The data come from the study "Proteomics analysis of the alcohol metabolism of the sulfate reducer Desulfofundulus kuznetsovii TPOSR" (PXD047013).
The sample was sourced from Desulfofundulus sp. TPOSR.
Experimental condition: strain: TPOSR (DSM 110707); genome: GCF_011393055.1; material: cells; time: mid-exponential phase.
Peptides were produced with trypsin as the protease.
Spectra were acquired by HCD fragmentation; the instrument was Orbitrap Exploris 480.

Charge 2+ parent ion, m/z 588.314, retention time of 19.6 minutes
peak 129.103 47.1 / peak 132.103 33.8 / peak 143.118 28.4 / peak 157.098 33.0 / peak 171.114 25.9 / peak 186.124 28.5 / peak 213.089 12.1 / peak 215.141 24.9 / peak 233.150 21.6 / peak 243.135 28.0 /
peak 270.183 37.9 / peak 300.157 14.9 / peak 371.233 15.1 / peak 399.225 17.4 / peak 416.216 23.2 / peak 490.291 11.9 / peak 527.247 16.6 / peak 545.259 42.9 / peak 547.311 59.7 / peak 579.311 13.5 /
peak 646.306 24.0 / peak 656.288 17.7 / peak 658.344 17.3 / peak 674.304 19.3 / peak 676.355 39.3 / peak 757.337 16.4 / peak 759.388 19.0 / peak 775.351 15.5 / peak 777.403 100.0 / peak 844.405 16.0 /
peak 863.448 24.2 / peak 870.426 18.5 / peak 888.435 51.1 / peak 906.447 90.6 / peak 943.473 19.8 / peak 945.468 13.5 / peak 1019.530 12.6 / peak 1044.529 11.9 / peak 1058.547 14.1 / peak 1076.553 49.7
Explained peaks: 132.103 y1 +L | 233.150 y2 +T | 490.291 y4 +KE | 547.311 y5 +G | 676.355 y6 +E | 777.403 y7 +T | 906.447 y8 +E | 1019.530 y9 +I | 1076.553 y10 +G | 157.098 b2 +VG | 270.183 b3 +I | 399.225 b4 +E | 943.473 b9 | 1044.529 b10 +T | 215.141 y2-H2O | 658.344 y6-H2O | 759.388 y7-H2O | 888.435 y8-H2O | 1058.547 y10-H2O | 129.103 a2 | 371.233 a4 | 579.311 precursor-H2O++ | 143.118 internal GI-CO | 171.114 internal GI | 186.124 internal GK | 243.135 internal IE | 300.157 internal GIE | 416.216 internal TEGK
Potential peptides:
#1 VGIETEGKETL, 0.99
Mods: none
Formula: C50H86N12O20
Theoretical neutral mass: 1174.6081 Da
Explained intensity: 79%
Backbone bonds with an ion: 9 of 10
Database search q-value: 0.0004
Protein match: Carbon monoxide dehydrogenase (SAMN02745219_00981, A0A1M6DNC7)
Cleavage: one end was not made by the enzyme
Order taken from the database: K8-E9